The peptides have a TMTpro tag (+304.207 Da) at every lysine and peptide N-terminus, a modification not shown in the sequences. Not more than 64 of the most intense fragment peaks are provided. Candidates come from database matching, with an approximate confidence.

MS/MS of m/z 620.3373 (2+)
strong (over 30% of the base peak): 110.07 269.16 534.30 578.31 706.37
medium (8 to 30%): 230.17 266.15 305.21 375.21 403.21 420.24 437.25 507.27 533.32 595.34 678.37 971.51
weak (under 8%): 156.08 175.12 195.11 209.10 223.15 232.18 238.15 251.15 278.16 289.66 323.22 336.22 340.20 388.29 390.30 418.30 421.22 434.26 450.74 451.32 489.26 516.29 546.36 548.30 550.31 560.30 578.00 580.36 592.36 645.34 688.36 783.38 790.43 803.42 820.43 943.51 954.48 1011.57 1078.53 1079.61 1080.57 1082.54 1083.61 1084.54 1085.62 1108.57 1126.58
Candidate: DSAQPPAHL
ID confidence: very high, 99%
Runners-up: n/a
Formula: C48[13C]7H87N13[15N]2O17
Monoisotopic mass: 1238.6580 Da
Mass error: +1.7 ppm
Backbone bonds with an ion: 8 of 8
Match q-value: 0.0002
Protein match: Copper chaperone for superoxide dismutase (Ccs, Q9WU84)
Protein's organism: Mus musculus
Observed mass: 1238.660 Da
Labelled peaks: 110.07 [immonium H], 195.11 [internal PP], 209.10 [internal AH], 251.15 [y2-H2O], 266.15 [internal PPA], 269.16 [y2], 305.21 [tag ion], 340.20 [y3], 403.21 [internal PPAH], 420.24 [b1], 437.25 [y4], 489.26 [b2-H2O], 507.27 [b2], 534.30 [y5], 550.31 [a3], 560.30 [b3-H2O], 578.31 [b3], 645.34 [y6-NH3], 678.37 [a4], 688.36 [b4-H2O], 706.37 [b4], 803.42 [b5], 820.43 [y8], 943.51 [a7], 954.48 [b7-NH3], 971.51 [b7], 1080.57 [a8], 1108.57 [b8]

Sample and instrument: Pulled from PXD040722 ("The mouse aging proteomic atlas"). Organism(s): Mus musculus. The sample: strain: C57BL/6J; genotype: wild type; mixed in run: ages 6, 15, 24 and 30 months. The digesting enzyme was trypsin. These spectra were measured on Orbitrap Fusion Lumos.